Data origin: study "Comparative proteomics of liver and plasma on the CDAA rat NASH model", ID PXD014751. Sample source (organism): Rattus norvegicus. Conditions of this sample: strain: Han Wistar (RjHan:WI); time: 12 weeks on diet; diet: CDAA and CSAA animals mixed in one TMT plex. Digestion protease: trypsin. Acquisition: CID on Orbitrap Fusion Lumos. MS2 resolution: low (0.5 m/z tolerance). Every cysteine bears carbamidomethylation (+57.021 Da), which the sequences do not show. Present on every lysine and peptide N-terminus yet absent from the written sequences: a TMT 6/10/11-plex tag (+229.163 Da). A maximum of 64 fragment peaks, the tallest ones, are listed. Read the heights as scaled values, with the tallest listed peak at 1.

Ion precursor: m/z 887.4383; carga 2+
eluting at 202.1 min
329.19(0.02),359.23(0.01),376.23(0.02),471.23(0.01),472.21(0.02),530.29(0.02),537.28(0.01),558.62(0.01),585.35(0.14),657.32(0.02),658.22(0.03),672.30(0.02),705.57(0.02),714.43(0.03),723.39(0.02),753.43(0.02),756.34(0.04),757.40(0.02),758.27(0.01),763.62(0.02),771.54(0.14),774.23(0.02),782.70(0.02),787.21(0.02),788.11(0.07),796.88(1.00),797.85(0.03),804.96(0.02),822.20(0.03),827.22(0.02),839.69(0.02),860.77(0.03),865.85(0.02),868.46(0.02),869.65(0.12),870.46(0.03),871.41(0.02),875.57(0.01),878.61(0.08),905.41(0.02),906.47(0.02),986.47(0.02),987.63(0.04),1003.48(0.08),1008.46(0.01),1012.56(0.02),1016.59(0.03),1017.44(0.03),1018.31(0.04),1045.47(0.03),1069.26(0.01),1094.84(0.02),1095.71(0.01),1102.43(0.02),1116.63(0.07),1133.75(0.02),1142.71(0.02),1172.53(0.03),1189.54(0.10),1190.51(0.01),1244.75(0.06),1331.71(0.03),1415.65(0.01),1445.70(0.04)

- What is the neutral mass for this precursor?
  Evaluating 2 × (m/z − 1.00728) gives 1772.862 Da.

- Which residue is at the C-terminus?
  The residue is tyrosine (Y).

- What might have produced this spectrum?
  ELISVDTEQSNFY
Confidence in the match: almost certain, 99%

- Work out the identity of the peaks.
  329.19	y2
530.29	y4
658.22	y5
1003.48	y8
1189.54	y10
472.21	b2
585.35	b3
771.54	b5
987.63	b7
1116.63	b8
1244.75	b9
1331.71	b10
1445.70	b11
1172.53	y10-17
868.46	b6-18
878.61	p-18^2
1190.51	y10 13C

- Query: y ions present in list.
  y2, y4, y5, y8 and y10.

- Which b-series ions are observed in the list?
  b2, b3, b5, b7, b8, b9, b10 and b11.

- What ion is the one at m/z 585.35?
  m/z: 585.35 | Ion: b3 | Description: the first 3 residues (ELI), charge 1+